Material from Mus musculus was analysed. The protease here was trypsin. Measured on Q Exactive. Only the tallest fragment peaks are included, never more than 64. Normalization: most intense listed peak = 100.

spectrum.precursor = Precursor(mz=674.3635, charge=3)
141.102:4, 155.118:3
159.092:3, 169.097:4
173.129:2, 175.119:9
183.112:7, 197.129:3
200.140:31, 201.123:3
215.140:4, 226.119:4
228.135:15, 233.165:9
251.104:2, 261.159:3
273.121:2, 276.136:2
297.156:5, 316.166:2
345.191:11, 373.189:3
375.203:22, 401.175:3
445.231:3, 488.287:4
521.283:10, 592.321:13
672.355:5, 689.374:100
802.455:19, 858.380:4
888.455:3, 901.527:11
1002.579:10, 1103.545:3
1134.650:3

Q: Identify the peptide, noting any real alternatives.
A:
1. NLFLTGNQMTVLPAGAFAR	99%

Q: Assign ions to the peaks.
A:
175.119	y1
521.283	y5
592.321	y6
689.374	y7
345.191	y7(2+)
802.455	y8
901.527	y9
1002.579	y10
228.135	b2
375.203	b3
488.287	b4
888.455	b8
200.140	a2
141.102	int(PA-28)
169.097	int(PA)
173.129	int(TV-28)
183.112	int(TV-18)
197.129	int(LT-18)
201.123	int(TV)
215.140	int(LT)
226.119	int(PAG)
233.165	int(LF-28)
261.159	int(LF)
273.121	int(TGN)
276.136	int(GAF)
297.156	int(PAGA)

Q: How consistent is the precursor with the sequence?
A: Calculated m/z: 674.3594; error: +6.1 ppm.

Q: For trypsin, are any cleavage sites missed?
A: None present.